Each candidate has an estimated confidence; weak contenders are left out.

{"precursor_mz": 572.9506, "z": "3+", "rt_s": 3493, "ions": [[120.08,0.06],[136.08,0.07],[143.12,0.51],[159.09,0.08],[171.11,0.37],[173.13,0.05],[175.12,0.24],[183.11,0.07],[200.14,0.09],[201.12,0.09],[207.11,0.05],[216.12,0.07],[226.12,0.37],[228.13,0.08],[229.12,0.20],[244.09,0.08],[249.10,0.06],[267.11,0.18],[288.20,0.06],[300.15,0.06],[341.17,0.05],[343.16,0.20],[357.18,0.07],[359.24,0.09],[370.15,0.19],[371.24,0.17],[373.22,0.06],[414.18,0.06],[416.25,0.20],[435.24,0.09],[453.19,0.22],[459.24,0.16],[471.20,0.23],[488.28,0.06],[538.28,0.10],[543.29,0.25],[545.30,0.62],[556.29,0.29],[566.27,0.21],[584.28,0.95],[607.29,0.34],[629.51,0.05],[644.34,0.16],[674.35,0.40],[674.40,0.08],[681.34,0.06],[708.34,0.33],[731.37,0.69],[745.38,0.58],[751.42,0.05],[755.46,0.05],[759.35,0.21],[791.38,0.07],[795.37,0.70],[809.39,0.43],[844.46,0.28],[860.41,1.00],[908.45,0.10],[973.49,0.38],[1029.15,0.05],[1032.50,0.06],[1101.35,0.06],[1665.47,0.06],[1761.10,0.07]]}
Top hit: EHFGIPQISTGDM(ox)LR (confidence 99%)
Chemical formula: C74H117N21O24S; Monoisotopic mass: 1715.8301 Da; Source protein: Adenylate kinase (adk, A0A2K8UGF3); Protein's organism: Candidatus Thiodictyon; Measured neutral mass: 1715.830 Da; Residues the ladder does not order: E1-H2, G11-D12
Assignments:
175.12 → y1
288.20 → y2
435.24 → y3
607.29 → y5
708.34 → y6
795.37 → y7
908.45 → y8
267.11 → b2
414.18 → b3
471.20 → b4
584.28 → b5
681.34 → b6
341.17 → b6^2+
809.39 → b7
371.24 → y3-CH4SO
543.29 → y5-CH4SO
644.34 → y6-CH4SO
731.37 → y7-CH4SO
844.46 → y8-CH4SO
249.10 → b2-H2O
453.19 → b4-H2O
566.27 → b5-H2O
791.38 → b7-H2O
556.29 → a5
120.08 → immonium F

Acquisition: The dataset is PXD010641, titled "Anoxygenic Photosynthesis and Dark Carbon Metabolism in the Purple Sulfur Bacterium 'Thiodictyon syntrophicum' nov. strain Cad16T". Sample species: Candidatus Thiodictyon syntrophicum str. Cad16. Purple sulfur bacterium str. Cad16T cultures were incubated in dialysis bags in the Lake Cadagno chemocline for three months. Samples were taken during day (light) and night (dark) to compare the proteome by label-free quantitative proteomics. Recorded for this sample: strain: Cad16T; genome: GCA_002813775.1; material: cells from in situ dialysis bag culture; medium: autotrophic Pfennig's medium II; setting: Lake Cadagno chemocline, in situ. Protein digestion was performed with trypsin. Instrument: Q Exactive, HCD.